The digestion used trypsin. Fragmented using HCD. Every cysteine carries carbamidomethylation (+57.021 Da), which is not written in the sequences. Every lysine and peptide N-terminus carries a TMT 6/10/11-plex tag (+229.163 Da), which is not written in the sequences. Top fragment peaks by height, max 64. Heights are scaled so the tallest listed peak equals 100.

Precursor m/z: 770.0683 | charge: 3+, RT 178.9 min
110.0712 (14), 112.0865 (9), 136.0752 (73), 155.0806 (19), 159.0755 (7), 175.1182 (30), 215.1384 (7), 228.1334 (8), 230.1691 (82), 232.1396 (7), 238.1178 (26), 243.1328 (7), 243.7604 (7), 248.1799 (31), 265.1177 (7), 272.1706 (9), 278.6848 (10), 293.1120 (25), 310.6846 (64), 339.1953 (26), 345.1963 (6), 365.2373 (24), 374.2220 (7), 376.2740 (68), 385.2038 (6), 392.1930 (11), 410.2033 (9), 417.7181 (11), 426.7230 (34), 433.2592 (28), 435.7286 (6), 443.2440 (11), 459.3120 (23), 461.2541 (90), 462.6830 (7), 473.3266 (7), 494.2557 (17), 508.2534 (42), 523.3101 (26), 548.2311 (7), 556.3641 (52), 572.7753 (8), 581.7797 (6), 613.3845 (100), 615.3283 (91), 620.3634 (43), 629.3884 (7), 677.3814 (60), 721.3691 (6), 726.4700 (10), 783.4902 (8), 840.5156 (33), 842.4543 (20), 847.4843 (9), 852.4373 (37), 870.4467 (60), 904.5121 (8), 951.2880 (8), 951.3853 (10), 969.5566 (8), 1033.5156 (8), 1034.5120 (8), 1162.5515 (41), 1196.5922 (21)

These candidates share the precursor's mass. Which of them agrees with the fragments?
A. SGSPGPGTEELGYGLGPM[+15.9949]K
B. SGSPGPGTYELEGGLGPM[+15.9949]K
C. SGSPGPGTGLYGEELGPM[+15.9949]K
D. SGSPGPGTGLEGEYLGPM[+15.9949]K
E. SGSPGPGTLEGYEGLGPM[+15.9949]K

SGSPGPGTYELEGGLGPM[+15.9949]K (B).

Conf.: 0.99
Peak identities:
- 376.2740: y1 +K
- 523.3101: y2 +M[+15.9949]
- 620.3634: y3 +P
- 310.6846: y3++
- 677.3814: y4 +G
- 339.1953: y4++
- 847.4843: y6 +GL
- 904.5121: y7 +G
- 374.2220: b2 +SG
- 461.2541: b3 +S
- 615.3283: b5 +PG
- 870.4467: b8 +PGT
- 1033.5156: b9 +Y
- 1162.5515: b10 +E
- 459.3120: y2-CH4SO
- 556.3641: y3-CH4SO
- 278.6848: y3-CH4SO++
- 613.3845: y4-CH4SO
- 726.4700: y5-CH4SO
- 783.4902: y6-CH4SO
- 840.5156: y7-CH4SO
- 969.5566: y8-CH4SO
- 443.2440: b3-H2O
- 852.4373: b8-H2O
- 433.2592: a3
- 842.4543: a8
- 155.0806: internal PG
- 159.0755: internal GT
- 215.1384: internal EL-CO
- 228.1334: internal GGL
- 243.1328: internal EL
- 265.1177: internal TY
- 293.1120: internal YE
- 410.2033: internal PGPGT
- 548.2311: internal PGTYE
- 136.0752: Y immonium
- 230.1691: tag ion
- 1034.5120: b9 isotope